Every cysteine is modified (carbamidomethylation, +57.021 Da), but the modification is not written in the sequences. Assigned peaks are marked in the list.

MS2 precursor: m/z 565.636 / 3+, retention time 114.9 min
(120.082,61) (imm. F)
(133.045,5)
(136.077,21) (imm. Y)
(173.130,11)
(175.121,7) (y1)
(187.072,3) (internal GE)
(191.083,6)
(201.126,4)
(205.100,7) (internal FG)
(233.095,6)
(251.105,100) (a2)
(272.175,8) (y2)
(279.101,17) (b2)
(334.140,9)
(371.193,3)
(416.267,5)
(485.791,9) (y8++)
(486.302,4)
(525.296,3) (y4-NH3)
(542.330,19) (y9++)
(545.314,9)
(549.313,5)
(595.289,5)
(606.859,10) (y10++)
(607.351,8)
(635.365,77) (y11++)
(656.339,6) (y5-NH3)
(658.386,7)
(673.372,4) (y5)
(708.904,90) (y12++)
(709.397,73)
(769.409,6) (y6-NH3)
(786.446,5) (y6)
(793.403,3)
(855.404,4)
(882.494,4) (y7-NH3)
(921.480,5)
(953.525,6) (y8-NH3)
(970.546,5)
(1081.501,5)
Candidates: {"DYFGEIALLMNRPR": "very high"}
Formula: C76H119N21O21S; Intensity explained: 72%; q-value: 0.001; Protein: cAMP-dependent protein kinase type I-alpha regulatory subunit (PRKAR1A, P10644); Protein positions: 322-335; Specificity: one end was not made by the enzyme; Residues the ladder does not order: D1-Y2, A7-L8, M10-R12

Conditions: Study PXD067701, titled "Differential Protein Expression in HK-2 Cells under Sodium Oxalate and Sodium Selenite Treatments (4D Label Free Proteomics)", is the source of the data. The sample was prepared from Homo sapiens. The sample: strain: HK-2; material: cells. The proteins were cleaved with trypsin. Fragmentation: HCD; instrument: Q Exactive.